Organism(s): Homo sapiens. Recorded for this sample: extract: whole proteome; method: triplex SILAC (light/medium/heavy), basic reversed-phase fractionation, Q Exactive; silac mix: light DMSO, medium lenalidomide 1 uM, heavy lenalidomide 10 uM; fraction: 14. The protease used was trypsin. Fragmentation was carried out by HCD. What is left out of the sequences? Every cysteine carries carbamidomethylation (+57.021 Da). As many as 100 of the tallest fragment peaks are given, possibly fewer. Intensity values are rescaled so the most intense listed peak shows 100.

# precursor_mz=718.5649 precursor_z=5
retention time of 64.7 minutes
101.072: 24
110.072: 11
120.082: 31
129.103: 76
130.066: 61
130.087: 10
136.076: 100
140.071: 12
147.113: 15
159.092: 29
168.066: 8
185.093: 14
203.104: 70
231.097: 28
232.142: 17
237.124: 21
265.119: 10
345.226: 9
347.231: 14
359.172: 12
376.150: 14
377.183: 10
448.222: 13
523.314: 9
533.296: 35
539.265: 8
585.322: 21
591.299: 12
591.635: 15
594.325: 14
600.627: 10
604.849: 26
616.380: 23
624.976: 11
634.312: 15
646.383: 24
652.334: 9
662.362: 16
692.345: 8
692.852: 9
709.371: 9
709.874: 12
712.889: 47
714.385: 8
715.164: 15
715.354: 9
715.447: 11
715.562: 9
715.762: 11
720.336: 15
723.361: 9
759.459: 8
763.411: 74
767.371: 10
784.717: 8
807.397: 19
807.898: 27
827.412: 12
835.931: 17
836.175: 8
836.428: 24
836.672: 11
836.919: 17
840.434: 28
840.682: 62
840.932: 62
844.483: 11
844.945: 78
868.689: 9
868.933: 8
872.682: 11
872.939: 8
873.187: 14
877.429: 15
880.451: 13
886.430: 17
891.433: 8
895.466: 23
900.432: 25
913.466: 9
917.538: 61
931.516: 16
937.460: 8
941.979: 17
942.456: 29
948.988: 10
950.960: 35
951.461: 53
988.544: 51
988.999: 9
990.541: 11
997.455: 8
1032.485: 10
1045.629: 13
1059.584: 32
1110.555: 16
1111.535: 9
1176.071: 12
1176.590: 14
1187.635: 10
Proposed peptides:
  TEGEHSKEVIKPYDWTYTTDYKGTLLGESLK, probability 0.99
Mods: none
Chemical formula: C162H246N38O54
Cleavages seen: 18 of 30
Protein's organism: Homo sapiens
Stretches of unproven order: T1-E2, G3-V9, P12-D14, G23-T24, G27-E28, S29-L30
Fragment matches:
ion	m/z
y1	147.113
y3	347.231
y5	533.296
y6	646.383
y7	759.459
y9	917.538
y10	1045.629
y10(2+)	523.314
y11(2+)	604.849
y12(2+)	662.362
y13(2+)	712.889
y14(2+)	763.411
y15(2+)	844.945
y16(2+)	895.466
y20(2+)	1176.071
b2	231.097
b9	997.455
b10	1110.555
b14(2+)	807.397
b15(2+)	900.432
b15(3+)	600.627
b16(2+)	950.960
b16(3+)	634.312
b17(2+)	1032.485
b22(3+)	891.433
y1-H2O	129.103
y1-NH3	130.087
y15-H2O(2+)	835.931
y15-NH3(2+)	836.428
b16-NH3(2+)	942.456
a2	203.104
prec-NH3(5+)	715.164
int. TY-CO	237.124
int. TY	265.119
int. PYD	376.150
immonium H	110.072
immonium Y	136.076
immonium W	159.092
b14(2+) M+1	807.898
b16(2+) M+1	951.461